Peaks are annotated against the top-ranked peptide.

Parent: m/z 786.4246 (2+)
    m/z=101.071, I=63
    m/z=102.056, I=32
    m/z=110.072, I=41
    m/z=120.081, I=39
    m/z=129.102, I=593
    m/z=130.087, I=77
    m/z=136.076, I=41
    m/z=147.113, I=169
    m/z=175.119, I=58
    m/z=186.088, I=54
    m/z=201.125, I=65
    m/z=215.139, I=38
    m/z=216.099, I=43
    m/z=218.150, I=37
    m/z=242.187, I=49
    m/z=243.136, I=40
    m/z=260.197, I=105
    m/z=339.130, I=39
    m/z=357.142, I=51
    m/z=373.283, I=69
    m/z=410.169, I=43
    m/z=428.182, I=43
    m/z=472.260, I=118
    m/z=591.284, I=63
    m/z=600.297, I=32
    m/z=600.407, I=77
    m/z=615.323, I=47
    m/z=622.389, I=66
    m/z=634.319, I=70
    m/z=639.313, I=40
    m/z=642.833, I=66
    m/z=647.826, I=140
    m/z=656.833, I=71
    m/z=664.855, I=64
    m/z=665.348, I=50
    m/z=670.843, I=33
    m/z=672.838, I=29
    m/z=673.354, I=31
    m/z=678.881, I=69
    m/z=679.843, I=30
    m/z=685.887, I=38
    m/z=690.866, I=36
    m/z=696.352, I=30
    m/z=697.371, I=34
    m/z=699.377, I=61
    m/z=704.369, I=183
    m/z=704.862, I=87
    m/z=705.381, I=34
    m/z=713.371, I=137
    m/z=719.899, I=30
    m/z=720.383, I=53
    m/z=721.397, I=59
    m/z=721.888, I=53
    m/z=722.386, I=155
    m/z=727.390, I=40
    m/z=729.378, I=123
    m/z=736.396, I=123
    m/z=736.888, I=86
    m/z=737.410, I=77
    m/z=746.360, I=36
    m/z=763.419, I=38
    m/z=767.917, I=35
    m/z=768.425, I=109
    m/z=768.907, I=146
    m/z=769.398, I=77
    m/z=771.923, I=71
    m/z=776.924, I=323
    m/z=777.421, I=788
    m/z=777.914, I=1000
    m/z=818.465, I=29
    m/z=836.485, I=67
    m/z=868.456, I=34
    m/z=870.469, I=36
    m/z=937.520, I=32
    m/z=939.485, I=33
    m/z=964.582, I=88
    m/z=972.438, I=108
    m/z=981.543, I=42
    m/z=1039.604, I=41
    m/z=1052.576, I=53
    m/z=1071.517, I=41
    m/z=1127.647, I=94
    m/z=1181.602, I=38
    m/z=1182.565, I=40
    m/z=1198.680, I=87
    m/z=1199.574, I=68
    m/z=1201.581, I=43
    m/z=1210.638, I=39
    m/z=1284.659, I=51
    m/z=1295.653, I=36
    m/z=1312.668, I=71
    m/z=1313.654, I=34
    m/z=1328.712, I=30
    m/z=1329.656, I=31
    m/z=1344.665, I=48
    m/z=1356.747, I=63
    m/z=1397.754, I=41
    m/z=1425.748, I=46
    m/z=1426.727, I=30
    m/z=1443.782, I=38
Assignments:
mz,ion
101.071,a1
129.102,y1-H2O
130.087,y1-NH3
136.076,imm(Y)
147.113,y1
216.099,b2
242.187,y2-H2O
260.197,y2
357.142,b4-NH3
373.283,y3
428.182,b5-NH3
591.284,b11-H2O++
600.297,b11++
600.407,y5
647.826,b12-H2O++
656.833,b12++
678.881,y12++
704.369,b13-H2O++
704.862,b13-NH3++
713.371,b13++
720.383,y6-NH3
722.386,y13++
737.410,y6
777.421,prec-H2O++
777.914,prec-NH3++
818.465,y7-H2O
836.485,y7
964.582,y8
972.438,b9
1071.517,b10
1127.647,y9
1198.680,y10
1199.574,b11
1284.659,a12
1312.668,b12
1356.747,y12
1425.748,b13
1443.782,y13
Top candidate: QSGTAYKVDVQLLK, carrying a sodium ion in place of a proton (+21.982 Da) at an undetermined site
Reliability: strong
Taxon: Methanococcus maripaludis | Precursor neutral mass: 1570.835 Da

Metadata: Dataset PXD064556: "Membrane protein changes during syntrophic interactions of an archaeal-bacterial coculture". Organisms in this study: Nitratidesulfovibrio vulgaris str. Hildenborough and Methanococcus maripaludis S2. Experimental condition: treatment: monoculture; material: whole cells; medium: CCMA medium, anaerobic, 37 °C; time: stationary phase. Peptides were generated by digestion with trypsin. Precursors were fragmented using HCD; instrument: Orbitrap Exploris 480.